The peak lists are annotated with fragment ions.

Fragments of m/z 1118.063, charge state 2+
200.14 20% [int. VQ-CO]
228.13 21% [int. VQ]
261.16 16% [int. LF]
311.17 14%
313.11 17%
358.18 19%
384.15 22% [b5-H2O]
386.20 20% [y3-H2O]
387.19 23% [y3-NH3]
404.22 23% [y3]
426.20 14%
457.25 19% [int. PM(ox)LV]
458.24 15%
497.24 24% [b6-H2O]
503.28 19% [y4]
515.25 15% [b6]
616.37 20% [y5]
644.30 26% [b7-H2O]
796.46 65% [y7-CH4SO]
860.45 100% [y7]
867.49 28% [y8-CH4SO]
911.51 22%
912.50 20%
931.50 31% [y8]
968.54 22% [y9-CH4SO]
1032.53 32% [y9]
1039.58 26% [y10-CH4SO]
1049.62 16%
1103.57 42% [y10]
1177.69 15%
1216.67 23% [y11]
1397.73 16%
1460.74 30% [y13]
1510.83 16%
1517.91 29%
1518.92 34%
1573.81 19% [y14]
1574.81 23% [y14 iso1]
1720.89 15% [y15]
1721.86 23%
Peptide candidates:
#1 ADGGTLFLDELATAPM(ox)LVQEK 99%
Modified residues: oxidation on M16 | Monoisotopic mass: 2234.1141 Da | Matched intensity: 73% | Backbone bonds with an ion: 11 of 20 | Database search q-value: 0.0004 | Residues whose order the peaks leave open: A1-L6, D9-E10, P15-M16, Q19-K21

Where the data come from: Organism of origin: Salmonella enterica subsp. enterica serovar Cerro. The protein sample was treated with trypsin for digestion. Measurements were performed with Q Exactive as the instrument.